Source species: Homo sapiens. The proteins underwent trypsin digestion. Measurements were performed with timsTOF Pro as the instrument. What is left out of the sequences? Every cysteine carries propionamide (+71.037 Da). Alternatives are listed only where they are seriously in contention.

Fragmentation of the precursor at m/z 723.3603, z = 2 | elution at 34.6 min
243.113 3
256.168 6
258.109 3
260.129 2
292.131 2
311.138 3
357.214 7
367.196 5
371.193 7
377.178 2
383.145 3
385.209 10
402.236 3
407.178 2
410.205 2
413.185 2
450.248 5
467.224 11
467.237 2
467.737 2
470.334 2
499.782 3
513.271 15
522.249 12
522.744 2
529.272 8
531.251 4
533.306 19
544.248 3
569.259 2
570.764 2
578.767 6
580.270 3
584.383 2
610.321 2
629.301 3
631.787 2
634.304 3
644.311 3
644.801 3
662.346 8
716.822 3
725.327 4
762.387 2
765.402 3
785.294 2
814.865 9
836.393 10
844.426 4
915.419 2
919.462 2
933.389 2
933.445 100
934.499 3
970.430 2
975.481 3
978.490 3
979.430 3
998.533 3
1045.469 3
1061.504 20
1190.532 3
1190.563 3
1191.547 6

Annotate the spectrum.
b(3) 256.168
int. EQ 258.109
a(4) 357.214
b(4)-H2O 367.196
int. LEQ 371.193
b(4) 385.209
y(8)++ 467.224
b(5) 513.271
y(9)-H2O++ 522.249
y(9)-NH3++ 522.744
y(9)++ 531.251
y(5) 533.306
b(6) 610.321
y(6) 662.346
y(7) 836.393
y(8)-H2O 915.419
y(8) 933.445
b(9) 970.430
y(9) 1061.504
y(10) 1190.532

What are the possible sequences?
AALEQPCEGSLTR
How sure: 0.99